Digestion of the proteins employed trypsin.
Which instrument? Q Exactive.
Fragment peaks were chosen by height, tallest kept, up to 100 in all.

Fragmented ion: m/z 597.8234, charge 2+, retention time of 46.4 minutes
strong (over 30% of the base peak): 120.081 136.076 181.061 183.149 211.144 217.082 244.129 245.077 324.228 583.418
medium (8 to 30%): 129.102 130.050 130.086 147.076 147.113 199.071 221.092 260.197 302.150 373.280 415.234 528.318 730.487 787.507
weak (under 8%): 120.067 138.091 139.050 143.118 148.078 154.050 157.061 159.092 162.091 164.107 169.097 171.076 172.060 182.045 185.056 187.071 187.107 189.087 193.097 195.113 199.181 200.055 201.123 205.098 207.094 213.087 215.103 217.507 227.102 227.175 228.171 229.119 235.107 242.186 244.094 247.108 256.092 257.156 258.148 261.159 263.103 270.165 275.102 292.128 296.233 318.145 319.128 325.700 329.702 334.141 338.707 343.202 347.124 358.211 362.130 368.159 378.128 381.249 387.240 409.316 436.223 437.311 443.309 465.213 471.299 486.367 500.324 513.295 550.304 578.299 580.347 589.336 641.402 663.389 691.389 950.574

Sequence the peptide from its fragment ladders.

Neutral precursor mass: 1193.632 Da, from m/z 597.8234 at charge 2+.

y series from the C-terminal end, starting value H2O + H+ (19.018):
y1 147.113: +128.095 = K
y2 260.197: +113.084 = L/I
y3 373.280: +113.083 = L/I
y4 486.367: +113.087 = L/I
y5 583.418: +97.051 = P
y6 730.487: +147.069 = F
y7 787.507: +57.020 = G
y8 950.574: +163.067 = Y
What remains between the final y ion and the whole peptide (MH+)? 244.07 = a mass that would fit D + E

Partial sequence: (244.07 Da)YGFPLLLK. L is written for L/I.

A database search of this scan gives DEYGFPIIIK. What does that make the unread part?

- DE: calculated 244.070, observed 244.07
Its calculated mass is 1193.633 Da, and the precursor gives 1193.632.

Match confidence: 99%
Ion assignments: 147.11 is y(1), 260.20 is y(2), 373.28 is y(3), 486.37 is y(4), 583.42 is y(5), 730.49 is y(6), 787.51 is y(7), 950.57 is y(8), 245.08 is b(2), 129.10 is y(1)-H2O, 130.09 is y(1)-NH3, 242.19 is y(2)-H2O, 217.08 is a(2), 183.15 is internal-PI-CO, 193.10 is internal-YG-CO, 199.18 is internal-II-CO, 205.10 is internal-GF, 211.14 is internal-PI, 221.09 is internal-YG, 227.18 is internal-II, 302.15 is internal-GFP, 324.23 is internal-PII, 358.21 is internal-FPI, 368.16 is internal-YGF, 415.23 is internal-GFPI, 437.31 is internal-PIII, 465.21 is internal-YGFP, 471.30 is internal-FPII, 120.08 is F immonium, 136.08 is Y immonium